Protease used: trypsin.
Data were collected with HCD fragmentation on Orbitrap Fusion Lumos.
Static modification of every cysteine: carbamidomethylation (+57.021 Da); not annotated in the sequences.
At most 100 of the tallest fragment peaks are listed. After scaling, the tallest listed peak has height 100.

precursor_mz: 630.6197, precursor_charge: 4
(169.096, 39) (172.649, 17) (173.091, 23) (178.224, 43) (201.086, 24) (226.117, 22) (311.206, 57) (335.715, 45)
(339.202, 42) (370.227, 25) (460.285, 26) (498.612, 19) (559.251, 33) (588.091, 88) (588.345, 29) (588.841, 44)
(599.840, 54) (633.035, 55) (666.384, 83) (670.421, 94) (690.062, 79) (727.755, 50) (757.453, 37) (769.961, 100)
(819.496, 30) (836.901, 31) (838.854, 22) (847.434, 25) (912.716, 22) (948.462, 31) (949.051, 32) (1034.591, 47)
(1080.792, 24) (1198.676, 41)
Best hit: LGPALATGNSVVLKPSEKSPLTAIR
Conf.: 0.90
Precursor error: +0.6 ppm
Cleavages seen: 10 of 24
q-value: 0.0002
Residues the ladder does not order: L1-G2, P3-A4, T7-S10, V12-K14, P15-K18, P20-L21, T22-R25
Identified fragments: 460.29 -> y4, 670.42 -> y6, 335.72 -> y6 2+, 757.45 -> y7, 1198.68 -> y11, 599.84 -> y11 2+, 769.96 -> y14 2+, 819.50 -> y15 2+, 666.38 -> y19 3+, 1034.59 -> y20 2+, 690.06 -> y20 3+, 727.76 -> y21 3+, 588.09 -> y23 4+, 339.20 -> b4, 370.23 -> y7-H2O 2+, 311.21 -> a4, 169.10 -> internal PA, 173.09 -> internal AT, 226.12 -> internal GPA, 588.35 -> y23 4+ iso1